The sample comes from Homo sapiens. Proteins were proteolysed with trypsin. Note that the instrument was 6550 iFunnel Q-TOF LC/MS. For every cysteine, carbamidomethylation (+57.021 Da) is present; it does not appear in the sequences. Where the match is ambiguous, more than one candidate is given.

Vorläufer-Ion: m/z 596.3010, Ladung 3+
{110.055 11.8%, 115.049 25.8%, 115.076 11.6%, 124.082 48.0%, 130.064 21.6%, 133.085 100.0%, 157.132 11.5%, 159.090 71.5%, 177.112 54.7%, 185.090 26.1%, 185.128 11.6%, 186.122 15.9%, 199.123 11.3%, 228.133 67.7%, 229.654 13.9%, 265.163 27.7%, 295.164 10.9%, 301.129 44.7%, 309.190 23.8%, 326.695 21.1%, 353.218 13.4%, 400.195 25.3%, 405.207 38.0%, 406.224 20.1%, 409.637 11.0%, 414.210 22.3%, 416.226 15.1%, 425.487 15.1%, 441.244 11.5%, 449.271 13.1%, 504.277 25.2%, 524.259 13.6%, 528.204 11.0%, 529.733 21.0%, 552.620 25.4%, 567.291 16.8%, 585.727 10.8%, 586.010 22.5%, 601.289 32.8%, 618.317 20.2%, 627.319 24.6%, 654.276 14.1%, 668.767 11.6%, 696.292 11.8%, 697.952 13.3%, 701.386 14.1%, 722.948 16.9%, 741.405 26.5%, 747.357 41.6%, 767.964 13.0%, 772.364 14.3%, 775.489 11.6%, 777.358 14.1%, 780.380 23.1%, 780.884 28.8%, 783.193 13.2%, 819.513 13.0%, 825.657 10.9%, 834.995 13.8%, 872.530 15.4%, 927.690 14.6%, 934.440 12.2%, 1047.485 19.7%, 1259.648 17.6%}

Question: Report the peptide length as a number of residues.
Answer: The peptide has 14 residues.

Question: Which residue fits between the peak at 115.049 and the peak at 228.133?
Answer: The gap is 113.084, which matches leucine or isoleucine (L/I), residue mass 113.084.

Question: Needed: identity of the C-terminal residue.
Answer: The residue is arginine (R).

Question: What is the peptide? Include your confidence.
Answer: (+43.01)-AIWNVINWENVTER
Estimated confidence: probable, 90%
Alternative assignments: none found

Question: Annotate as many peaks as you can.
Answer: b1 115.049; imm(W) 159.090; b2 228.133; int(WNV) 400.195; y3 405.207; b3 414.210; int(NVIN) 441.244; y4 504.277; y5-NH3 601.289; y5 618.317; b5 627.319; y6 747.357; y12^2+ 780.380; y12^2+ M+1 780.884; y8 1047.485; y10 1259.648

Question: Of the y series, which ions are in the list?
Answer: y3, y4, y5, y6, y8, y10 and y12.

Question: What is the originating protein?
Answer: Superoxide dismutase [Mn], mitochondrial (SOD2, P04179), residues 203 to 216.

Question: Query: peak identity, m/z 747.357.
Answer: Ion: y6. m/z: 747.357. Corresponds to the last 6 residues (ENVTER), charge 1+.

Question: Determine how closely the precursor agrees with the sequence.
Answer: That is an error of +0.7 ppm, since the calculated m/z is 596.3006.